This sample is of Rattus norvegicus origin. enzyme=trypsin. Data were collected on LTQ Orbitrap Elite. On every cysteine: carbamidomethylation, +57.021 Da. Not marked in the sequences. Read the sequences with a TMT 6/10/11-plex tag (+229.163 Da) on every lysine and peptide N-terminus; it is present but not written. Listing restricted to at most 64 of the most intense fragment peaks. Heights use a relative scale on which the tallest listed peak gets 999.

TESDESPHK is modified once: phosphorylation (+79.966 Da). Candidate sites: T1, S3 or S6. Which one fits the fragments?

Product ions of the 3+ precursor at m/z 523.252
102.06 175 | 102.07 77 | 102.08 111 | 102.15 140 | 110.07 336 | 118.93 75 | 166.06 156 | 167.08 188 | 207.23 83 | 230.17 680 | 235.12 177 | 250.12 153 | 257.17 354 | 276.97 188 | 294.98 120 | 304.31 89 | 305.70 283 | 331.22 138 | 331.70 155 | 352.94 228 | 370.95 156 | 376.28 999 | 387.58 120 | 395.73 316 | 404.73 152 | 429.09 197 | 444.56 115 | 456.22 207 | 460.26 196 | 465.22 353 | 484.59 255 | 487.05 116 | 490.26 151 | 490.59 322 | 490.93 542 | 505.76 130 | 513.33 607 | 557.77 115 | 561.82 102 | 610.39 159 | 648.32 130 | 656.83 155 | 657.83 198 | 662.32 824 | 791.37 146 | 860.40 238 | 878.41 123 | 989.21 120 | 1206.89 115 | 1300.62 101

The evidence from b4 at 662.32 and b5 at 791.37 fits S6 and not S3. There is a fit between b2 at 460.26, b4 at 662.32 and b5 at 791.37 and S6, and none between b2 at 460.26, b4 at 662.32 and b5 at 791.37 and T1. Modified at S6: TESDES[+79.9663]PHK.

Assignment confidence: near certain, 99%
Peak annotations: 376.28 -> y1 +K; 513.33 -> y2 +H; 257.17 -> y2^2; 610.39 -> y3 +P; 305.70 -> y3^2; 331.22 -> b1 +T; 460.26 -> b2 +E; 662.32 -> b4 +SD; 791.37 -> b5 +E; 404.73 -> y5-H3PO4^2; 505.76 -> y7-H3PO4^2; 860.40 -> b6-H3PO4; 490.59 -> precursor-H3PO4^3; 235.12 -> int. PH; 102.06 -> imm(E); 110.07 -> imm(H); 230.17 -> cleaved tag; 490.93 -> precursor-H3PO4^3+i